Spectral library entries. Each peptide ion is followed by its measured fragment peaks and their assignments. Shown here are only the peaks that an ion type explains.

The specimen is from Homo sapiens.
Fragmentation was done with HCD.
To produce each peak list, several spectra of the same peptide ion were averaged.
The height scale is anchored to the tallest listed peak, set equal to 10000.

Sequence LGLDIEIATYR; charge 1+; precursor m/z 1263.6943
[
175.119|1819 (y(1))
338.182|444 (y(2))
399.224|643 (b(4))
439.229|439 (y(3))
471.244|134 (internal-LDIE)
484.314|196 (a(5))
510.265|731 (y(4))
512.310|125 (b(5))
606.329|138 (y(5)-NH3)
613.357|222 (a(6))
623.351|3307 (y(5))
641.351|1287 (b(6))
726.440|133 (a(7))
752.394|303 (y(6))
754.434|678 (b(7))
825.471|497 (b(8))
865.478|10000 (y(7))
908.510|424 (b(9)-H2O)
926.523|191 (b(9))
963.484|265 (y(8)-NH3)
980.506|295 (y(8))
1071.574|334 (b(10)-H2O)
1089.584|141 (b(10))
1093.593|177 (y(9))
1245.686|1755 (p-H2O)
1246.680|2641 (p-H2O M+1)
]
How sure: almost certain, 99%

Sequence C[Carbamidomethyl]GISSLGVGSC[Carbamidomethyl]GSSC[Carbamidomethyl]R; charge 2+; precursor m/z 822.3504
[
133.043|1599 (a(1))
143.118|684 (internal-GI-CO)
171.113|1611 (internal-GI)
175.119|1301 (y(1))
190.064|594 (a(2))
201.123|455 (internal-IS)
218.059|5840 (b(2))
248.070|365 (internal-SC[Carbamidomethyl])
258.145|409 (internal-GIS)
287.081|1582 (internal-GSC[Carbamidomethyl]-H2O)
303.149|2205 (a(3))
305.091|757 (internal-GSC[Carbamidomethyl])
331.144|4841 (b(3))
335.150|357 (y(2))
345.178|250 (internal-GISS)
400.165|1160 (b(4)-H2O)
418.176|910 (b(4))
422.181|438 (y(3))
487.198|699 (b(5)-H2O)
505.208|318 (b(5))
509.215|233 (y(4))
566.236|947 (y(5))
600.282|247 (b(6)-H2O)
726.266|941 (y(6))
756.364|231 (b(8)-H2O)
813.299|1324 (y(7))
853.298|400 (y(8)-NH3)
870.320|8594 (y(8))
969.388|2251 (y(9))
1008.400|279 (y(10)-H2O)
1009.390|506 (y(10)-NH3)
1026.409|10000 (y(10))
1139.494|2766 (y(11))
1226.525|2805 (y(12))
1295.545|341 (y(13)-H2O)
1313.558|4917 (y(13))
]
How sure: almost certain, 99%

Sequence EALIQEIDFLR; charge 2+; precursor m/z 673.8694
[
101.071|305 (Imm-Q)
102.055|438 (a(1))
120.081|469 (Imm-F)
157.133|267 (internal-AL-CO)
158.093|282 (y(1)-NH3)
173.092|1892 (a(2))
175.119|2350 (y(1))
183.076|1615 (b(2)-H2O)
185.129|116 (internal-AL)
199.180|1489 (internal-LI-CO)
201.087|5952 (b(2))
201.123|305 (internal-ID-CO)
215.139|175 (internal-EI-CO)
225.124|243 (internal-EI-H2O)
227.175|465 (internal-LI)
229.118|341 (internal-ID)
240.098|261 (internal-QE-H2O)
242.150|865 (internal-IQ)
243.134|259 (internal-EI)
258.109|651 (internal-QE)
263.103|161 (internal-DF)
271.177|414 (y(2)-NH3)
288.203|867 (y(2))
296.160|1204 (b(3)-H2O)
314.171|4143 (b(3))
355.234|114 (internal-LIQ)
371.193|482 (internal-IQE)
376.188|234 (internal-IDF)
399.260|372 (a(4))
409.244|382 (b(4)-H2O)
418.245|239 (y(3)-NH3)
427.254|303 (b(4))
435.272|4258 (y(3))
451.740|1138 (y(7)-H2O 2+)
517.286|167 (y(8) 2+)
533.271|206 (y(4)-NH3)
550.299|2778 (y(4))
663.383|3284 (y(5))
666.349|179 (b(6)-H2O)
684.352|154 (b(6))
774.417|465 (y(6)-H2O)
792.425|5952 (y(6))
902.472|1639 (y(7)-H2O)
903.460|3650 (y(7)-NH3)
920.483|10000 (y(7))
1033.568|4888 (y(8))
1146.652|993 (y(9))
]
How sure: almost certain, 99%

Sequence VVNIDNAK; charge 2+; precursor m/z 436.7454
[
129.103|3102 (y(1)-H2O)
130.087|1580 (y(1)-NH3)
147.113|2802 (y(1))
171.150|10000 (a(2))
199.145|2238 (b(2))
200.140|2266 (y(2)-H2O)
201.124|1062 (y(2)-NH3)
218.151|2779 (y(2))
315.167|1760 (y(3)-NH3)
332.194|3883 (y(3))
343.162|1766 (internal-NID)
414.200|786 (internal-IDNA)
430.194|988 (y(4)-NH3)
447.221|3408 (y(4))
457.206|665 (internal-NIDN)
560.306|3573 (y(5))
657.323|1525 (y(6)-NH3)
674.348|5959 (y(6))
773.418|1463 (y(7))
]
How sure: almost certain, 99%